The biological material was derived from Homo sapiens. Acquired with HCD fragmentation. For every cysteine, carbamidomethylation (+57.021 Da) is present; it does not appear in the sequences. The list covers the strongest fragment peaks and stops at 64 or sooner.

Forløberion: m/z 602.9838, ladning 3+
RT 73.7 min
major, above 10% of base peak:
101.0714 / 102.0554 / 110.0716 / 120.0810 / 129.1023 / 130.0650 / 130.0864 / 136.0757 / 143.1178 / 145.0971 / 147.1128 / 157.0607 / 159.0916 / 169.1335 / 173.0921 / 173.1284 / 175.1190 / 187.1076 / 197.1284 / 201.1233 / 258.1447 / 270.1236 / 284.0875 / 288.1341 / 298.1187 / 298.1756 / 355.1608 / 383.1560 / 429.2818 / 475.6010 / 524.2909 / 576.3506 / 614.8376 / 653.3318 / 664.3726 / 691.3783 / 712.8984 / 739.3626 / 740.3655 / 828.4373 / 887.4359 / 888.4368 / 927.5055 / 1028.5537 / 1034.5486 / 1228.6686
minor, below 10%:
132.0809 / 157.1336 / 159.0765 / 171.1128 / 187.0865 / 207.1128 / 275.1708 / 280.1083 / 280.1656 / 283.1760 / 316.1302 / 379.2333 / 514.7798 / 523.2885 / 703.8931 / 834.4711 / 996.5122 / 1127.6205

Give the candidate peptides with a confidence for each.
[Gln->pyro-Glu]-QGDVPVTVTVHDFPGKK
Certainty: 0.99

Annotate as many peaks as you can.
101.0714 imm Q, 110.0716 imm H, 120.0810 imm F, 129.1023 y1-H2O, 130.0864 y1-NH3, 147.1128 y1, 280.1656 y5-NH3^2, 283.1760 int. PGK, 284.0875 b3, 298.1756 int. PVT, 355.1608 a4, 383.1560 b4, 429.2818 y4, 514.7798 y9^2, 576.3506 y5, 614.8376 y11^2, 664.3726 y12^2, 691.3783 y6, 703.8931 y13-H2O^2, 712.8984 y13^2, 828.4373 y7, 927.5055 y8, 1028.5537 y9, 1127.6205 y10, 1228.6686 y11

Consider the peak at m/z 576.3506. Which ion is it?
Ion: y5. m/z: 576.3506. Corresponds to the last 5 residues (FPGKK), charge 1+.

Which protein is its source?
Complement C3 (C3, P01024), residues 50 to 66.

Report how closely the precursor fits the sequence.
We calculate m/z 602.9843, so the error is -0.9 ppm.

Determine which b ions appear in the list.
b3 and b4.